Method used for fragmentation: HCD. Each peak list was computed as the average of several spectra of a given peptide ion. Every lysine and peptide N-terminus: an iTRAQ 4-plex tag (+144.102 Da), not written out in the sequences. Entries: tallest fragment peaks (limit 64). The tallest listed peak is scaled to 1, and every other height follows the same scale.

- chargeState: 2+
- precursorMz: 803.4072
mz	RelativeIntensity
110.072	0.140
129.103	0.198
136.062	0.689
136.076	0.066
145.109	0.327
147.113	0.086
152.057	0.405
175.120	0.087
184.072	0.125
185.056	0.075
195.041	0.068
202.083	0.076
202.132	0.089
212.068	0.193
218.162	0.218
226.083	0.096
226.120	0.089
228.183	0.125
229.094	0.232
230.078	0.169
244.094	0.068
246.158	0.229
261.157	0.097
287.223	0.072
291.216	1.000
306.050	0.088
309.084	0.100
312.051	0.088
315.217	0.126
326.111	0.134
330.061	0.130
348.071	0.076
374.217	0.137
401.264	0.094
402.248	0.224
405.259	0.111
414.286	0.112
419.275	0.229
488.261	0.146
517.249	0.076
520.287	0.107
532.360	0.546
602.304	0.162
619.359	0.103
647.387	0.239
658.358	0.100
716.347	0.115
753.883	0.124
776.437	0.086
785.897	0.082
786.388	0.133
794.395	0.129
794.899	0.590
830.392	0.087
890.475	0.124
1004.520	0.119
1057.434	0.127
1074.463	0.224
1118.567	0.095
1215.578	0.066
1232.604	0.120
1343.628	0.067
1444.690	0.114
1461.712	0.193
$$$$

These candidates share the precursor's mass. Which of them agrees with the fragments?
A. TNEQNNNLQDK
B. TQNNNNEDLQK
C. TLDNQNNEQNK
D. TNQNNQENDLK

Answer: B
Matched b and y ions by option: 3 for A, 16 for B, 6 for C and 8 for D.

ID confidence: almost certain
Annotated peaks: 291.216 (y1); 794.899 (precursor-NH3(2+)); 532.360 (y3); 145.109 (tag ion); 647.387 (y4); 229.094 (internal NN); 246.158 (b1); 419.275 (y2); 402.248 (y2-NH3); 1074.463 (b8); 218.162 (a1); 602.304 (b4); 488.261 (b3); 374.217 (b2); 1057.434 (b8-NH3); 890.475 (y6); 1232.604 (y9); 1004.520 (y7); 716.347 (b5); 226.083 (internal NE-H2O); 1118.567 (y8); 401.264 (y2-H2O); 830.392 (b6); 776.437 (y5); 244.094 (internal NE); 1343.628 (y10-NH3); 1215.578 (y9-NH3)